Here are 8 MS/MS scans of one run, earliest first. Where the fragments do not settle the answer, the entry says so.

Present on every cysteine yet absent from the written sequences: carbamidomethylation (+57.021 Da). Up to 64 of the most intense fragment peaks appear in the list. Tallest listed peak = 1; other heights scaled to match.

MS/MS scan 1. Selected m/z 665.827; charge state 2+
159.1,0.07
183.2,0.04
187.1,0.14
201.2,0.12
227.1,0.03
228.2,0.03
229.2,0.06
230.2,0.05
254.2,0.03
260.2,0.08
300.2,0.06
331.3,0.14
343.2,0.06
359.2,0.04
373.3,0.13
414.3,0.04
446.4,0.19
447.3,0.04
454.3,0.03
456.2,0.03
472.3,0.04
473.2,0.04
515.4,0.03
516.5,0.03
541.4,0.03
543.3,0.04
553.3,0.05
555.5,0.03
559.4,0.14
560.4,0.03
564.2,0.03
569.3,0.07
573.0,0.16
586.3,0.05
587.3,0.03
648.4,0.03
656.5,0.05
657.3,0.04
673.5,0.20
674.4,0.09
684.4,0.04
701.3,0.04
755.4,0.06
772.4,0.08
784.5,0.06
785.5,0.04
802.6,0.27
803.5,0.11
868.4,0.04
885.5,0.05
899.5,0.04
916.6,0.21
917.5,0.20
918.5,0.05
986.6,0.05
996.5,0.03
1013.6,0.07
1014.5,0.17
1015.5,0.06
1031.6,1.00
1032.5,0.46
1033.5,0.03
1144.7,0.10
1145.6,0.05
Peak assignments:
159.1  a2
187.1  b2
260.2  y2
300.2  b3
331.3  y3
414.3  b4
446.4  y4
447.3  y4 M+1
541.4  y5-H2O
559.4  y5
560.4  y5 M+1
573.0  y10^2
656.5  y6-H2O
674.4  y6
755.4  b7-NH3
772.4  b7
803.5  y7
868.4  b8-NH3
885.5  b8
899.5  y8-H2O
917.5  y8
918.5  y8 M+1
1013.6  y9-H2O
1014.5  y9-NH3
1015.5  y9-NH3 M+1
1031.6  y9
1032.5  y9 M+1
1144.7  y10
1145.6  y10 M+1
First choice: ADLNNEN[Deamidated]LDALK [low, 50%] or ADLNN[Deamidated]ENLDALK [low, 40%] or ADLN[Deamidated]NENLDALK [very low, 5%]
These differ only in where the modification sits.
Precursor neutral mass: 1329.639 Da

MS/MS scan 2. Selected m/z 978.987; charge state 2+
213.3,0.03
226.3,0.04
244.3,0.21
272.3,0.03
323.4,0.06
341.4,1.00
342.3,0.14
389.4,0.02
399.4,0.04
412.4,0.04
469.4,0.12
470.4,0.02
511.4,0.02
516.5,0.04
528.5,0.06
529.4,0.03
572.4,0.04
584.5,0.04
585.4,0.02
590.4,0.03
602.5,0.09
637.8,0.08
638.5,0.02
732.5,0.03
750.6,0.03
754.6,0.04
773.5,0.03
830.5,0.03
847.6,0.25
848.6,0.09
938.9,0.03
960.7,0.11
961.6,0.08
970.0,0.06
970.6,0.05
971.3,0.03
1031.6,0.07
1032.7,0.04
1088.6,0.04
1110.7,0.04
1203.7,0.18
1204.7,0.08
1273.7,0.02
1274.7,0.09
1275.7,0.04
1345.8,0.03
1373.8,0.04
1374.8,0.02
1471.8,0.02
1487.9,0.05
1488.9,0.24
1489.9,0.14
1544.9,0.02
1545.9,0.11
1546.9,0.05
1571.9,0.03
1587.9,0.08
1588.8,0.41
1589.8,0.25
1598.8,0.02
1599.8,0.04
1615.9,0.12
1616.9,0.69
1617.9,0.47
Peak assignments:
226.3  y2-H2O
244.3  y2
323.4  y3-H2O
341.4  y3
399.4  b3
412.4  y4
469.4  y5
470.4  y5 M+1
511.4  b4-NH3
528.5  b4
529.4  b4 M+1
584.5  y6
585.4  b5
602.5  b11^2
732.5  b6
754.6  y8
773.5  b15^2
830.5  b7-NH3
847.6  b7
848.6  b7 M+1
960.7  b8
961.6  b8 M+1
1031.6  b9
1032.7  b9 M+1
1088.6  b10
1110.7  y12
1203.7  b11
1204.7  b11 M+1
1274.7  b12
1275.7  b12 M+1
1345.8  a13
1373.8  b13
1374.8  b13 M+1
1471.8  b14-NH3
1488.9  b14
1489.9  b14 M+1
1545.9  b15
1546.9  b15 M+1
1588.8  a16
1598.8  b16-H2O
1599.8  b16-NH3
1616.9  b16
1617.9  b16 M+1
First choice: RLEEGFDIAGN[Deamidated]AVDGAPPK [high, 99%]
Molecular formula: C85H133N23O30
Intensity explained: 81%
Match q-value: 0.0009
Precursor neutral mass: 1955.959 Da

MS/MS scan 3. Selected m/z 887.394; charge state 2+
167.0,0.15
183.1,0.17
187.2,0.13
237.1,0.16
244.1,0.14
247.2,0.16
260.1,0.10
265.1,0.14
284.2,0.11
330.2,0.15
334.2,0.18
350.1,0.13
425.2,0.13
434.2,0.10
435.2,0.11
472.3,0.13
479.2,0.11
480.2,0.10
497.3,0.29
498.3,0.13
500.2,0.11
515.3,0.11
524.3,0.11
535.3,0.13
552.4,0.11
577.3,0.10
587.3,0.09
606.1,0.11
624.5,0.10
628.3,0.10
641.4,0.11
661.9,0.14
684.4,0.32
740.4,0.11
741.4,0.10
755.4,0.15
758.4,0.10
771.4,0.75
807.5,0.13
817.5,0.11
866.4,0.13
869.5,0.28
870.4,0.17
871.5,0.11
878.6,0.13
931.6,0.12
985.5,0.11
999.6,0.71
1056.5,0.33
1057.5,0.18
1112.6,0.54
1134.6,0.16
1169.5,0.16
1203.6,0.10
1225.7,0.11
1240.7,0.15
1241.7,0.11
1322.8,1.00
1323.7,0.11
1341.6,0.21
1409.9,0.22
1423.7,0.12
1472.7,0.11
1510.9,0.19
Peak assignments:
187.2  b2
334.2  b3
434.2  y4
535.3  y5
577.3  a6
587.3  b6-H2O
755.4  y7
771.4  b8-H2O
870.4  y8
871.5  y8 M+1
878.6  prec-H2O^2
985.5  y9
1056.5  y10
1057.5  y10 M+1
1169.5  y11
1240.7  y12
1241.7  y12 M+1
1341.6  y13
1423.7  y14-NH3
First choice: EGFVTALADN[Deamidated]GYTDGDK [fairly high, 95%]
Molecular formula: C76H112N18O31
Intensity explained: 30%
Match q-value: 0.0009
Precursor neutral mass: 1772.773 Da

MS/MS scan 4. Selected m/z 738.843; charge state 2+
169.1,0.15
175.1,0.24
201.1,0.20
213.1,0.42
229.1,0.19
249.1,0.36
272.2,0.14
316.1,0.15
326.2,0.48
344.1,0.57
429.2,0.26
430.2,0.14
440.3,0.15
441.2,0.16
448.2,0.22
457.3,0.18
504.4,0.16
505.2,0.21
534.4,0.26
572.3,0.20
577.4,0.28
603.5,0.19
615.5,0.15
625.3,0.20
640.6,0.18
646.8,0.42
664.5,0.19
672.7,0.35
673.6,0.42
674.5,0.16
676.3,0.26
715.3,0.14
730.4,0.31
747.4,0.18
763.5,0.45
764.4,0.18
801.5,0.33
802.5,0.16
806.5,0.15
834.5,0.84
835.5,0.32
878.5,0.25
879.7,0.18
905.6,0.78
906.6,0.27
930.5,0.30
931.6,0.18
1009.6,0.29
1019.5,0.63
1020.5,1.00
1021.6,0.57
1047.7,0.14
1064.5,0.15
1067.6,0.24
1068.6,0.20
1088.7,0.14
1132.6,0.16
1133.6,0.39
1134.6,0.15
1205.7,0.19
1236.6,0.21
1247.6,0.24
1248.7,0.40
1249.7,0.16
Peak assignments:
175.1  y1
201.1  a2
229.1  b2
316.1  a3
326.2  b3-H2O
344.1  b3
429.2  a4
448.2  y4
457.3  b4
572.3  b5
577.4  y5
673.6  y13^2
676.3  y6
763.5  y7
764.4  y7 M+1
801.5  b8
802.5  b8 M+1
834.5  y8
835.5  y8 M+1
905.6  y9
906.6  y9 M+1
1020.5  y10
1021.6  y10 M+1
1133.6  y11
1134.6  y11 M+1
1248.7  y12
1249.7  y12 M+1
First choice: MPDLN[Deamidated]AASVEAAMR [high, 98%]
Molecular formula: C60H101N17O22S2
Intensity explained: 54%
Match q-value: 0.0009
Precursor neutral mass: 1475.671 Da

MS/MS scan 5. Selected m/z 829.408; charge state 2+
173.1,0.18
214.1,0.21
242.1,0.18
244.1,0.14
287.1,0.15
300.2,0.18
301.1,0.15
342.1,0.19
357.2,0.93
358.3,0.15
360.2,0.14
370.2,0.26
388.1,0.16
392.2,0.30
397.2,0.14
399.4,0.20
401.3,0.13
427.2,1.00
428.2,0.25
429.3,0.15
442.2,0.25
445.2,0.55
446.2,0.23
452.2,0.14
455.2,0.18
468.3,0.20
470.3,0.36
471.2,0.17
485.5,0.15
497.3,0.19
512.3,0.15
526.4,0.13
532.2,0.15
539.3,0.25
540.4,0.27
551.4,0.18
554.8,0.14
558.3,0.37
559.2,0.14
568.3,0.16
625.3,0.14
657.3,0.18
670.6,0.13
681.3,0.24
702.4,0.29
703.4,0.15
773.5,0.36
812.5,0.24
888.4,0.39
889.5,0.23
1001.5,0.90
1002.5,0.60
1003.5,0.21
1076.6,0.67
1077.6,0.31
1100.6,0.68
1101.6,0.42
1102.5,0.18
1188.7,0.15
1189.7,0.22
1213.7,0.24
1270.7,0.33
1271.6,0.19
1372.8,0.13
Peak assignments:
173.1  b1
287.1  b2
360.2  a3
370.2  b3-H2O
388.1  b3
392.2  y4
427.2  b4-H2O
445.2  b4
446.2  b4 M+1
539.3  y5
558.3  b5
559.2  b5 M+1
657.3  b6
702.4  y6
703.4  y6 M+1
773.5  y7
888.4  y8
889.5  y8 M+1
1001.5  y9
1002.5  y9 M+1
1100.6  y10
1101.6  y10 M+1
1213.7  y11
1270.7  y12
1271.6  y12 M+1
First choice: [Carbamyl]-ENTGLVIDAYFSGTK [fairly high, 90%]
Molecular formula: C73H112N18O26
Intensity explained: 51%
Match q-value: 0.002
Precursor neutral mass: 1656.801 Da

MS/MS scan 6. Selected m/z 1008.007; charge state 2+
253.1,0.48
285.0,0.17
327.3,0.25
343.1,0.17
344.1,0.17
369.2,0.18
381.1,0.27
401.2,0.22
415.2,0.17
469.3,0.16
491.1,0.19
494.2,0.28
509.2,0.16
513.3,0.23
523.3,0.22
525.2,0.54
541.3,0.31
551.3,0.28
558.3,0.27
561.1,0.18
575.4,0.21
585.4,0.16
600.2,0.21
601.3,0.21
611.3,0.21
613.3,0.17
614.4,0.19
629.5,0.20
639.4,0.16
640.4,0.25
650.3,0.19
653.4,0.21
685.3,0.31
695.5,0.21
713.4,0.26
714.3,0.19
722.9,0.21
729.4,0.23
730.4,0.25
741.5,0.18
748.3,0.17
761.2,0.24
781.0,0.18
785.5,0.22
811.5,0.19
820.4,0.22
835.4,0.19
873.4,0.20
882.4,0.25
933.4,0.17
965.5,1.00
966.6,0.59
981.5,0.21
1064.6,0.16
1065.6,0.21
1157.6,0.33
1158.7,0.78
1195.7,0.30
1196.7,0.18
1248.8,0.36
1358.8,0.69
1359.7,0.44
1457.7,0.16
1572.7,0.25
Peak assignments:
253.1  y2
369.2  b4-H2O
381.1  y4
494.2  y5
541.3  b6-NH3
551.3  y6
558.3  b6
639.4  b7-H2O
640.4  b7-NH3
650.3  y7
729.4  y14^2
820.4  b8
933.4  b9-H2O
965.5  y10
966.6  y10 M+1
1064.6  y11
1195.7  y12
1196.7  y12 M+1
1358.8  y13
1359.7  y13 M+1
1457.7  y14
First choice: VADTNGVYMVPAFVGLGAPH [high, 99%]
Molecular formula: C92H139N23O26S
Intensity explained: 40%
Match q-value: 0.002
Precursor neutral mass: 2013.999 Da

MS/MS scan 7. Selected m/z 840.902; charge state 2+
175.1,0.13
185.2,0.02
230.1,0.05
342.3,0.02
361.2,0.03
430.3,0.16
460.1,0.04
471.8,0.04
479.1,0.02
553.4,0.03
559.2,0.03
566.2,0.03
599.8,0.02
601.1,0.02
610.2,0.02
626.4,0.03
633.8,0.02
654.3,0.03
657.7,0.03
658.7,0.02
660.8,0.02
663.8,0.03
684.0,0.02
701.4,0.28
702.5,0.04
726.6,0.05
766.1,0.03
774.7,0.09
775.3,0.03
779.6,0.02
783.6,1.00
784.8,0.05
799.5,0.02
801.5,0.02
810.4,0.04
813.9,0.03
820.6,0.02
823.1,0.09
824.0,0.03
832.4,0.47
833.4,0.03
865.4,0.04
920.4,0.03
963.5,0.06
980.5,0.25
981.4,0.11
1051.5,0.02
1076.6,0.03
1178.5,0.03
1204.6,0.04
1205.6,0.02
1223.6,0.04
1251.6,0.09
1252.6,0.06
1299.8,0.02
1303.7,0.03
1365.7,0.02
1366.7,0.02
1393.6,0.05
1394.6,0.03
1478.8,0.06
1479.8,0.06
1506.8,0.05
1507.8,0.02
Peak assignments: no ion series assigned
First choice: none found
Precursor neutral mass: 1679.789 Da

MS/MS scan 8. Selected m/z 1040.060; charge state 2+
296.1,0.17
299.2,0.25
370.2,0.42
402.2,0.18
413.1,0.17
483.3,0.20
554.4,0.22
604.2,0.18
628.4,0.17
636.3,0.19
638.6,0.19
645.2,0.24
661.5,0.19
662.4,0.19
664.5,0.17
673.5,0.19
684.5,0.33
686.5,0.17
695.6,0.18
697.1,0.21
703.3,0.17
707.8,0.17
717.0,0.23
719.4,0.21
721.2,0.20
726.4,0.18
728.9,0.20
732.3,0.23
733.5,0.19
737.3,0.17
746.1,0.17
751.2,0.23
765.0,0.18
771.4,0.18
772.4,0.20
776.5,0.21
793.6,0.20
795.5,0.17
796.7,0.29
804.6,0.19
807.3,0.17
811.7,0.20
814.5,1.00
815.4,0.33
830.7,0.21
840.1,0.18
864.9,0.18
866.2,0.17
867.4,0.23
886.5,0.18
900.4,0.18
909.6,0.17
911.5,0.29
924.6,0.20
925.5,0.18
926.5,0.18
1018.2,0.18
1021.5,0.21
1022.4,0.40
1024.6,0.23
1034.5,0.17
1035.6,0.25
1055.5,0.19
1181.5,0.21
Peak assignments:
299.2  b3
370.2  b4
402.2  y4
483.3  b5
554.4  b6
814.5  y8
815.4  y8 M+1
911.5  b9
924.6  y9-H2O
1024.6  b10
1055.5  y10
First choice: [Carbamyl]-AIAALAENNLLQPGEEVGVK [fairly high, 90%]
Molecular formula: C90H151N25O31
Intensity explained: 25%
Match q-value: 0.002
Precursor neutral mass: 2078.105 Da

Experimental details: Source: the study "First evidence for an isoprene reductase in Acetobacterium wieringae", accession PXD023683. Recorded for this sample: organism: enrichment culture (Acetobacterium wieringae and Comamonas sp.); material: cells; medium: H2/bicarbonate minimal medium; treatment: isoprene; time: 10 days. Digestion: trypsin. Instrument = Orbitrap Fusion Lumos; fragmentation = HCD. Fragment tolerance: 0.5 m/z.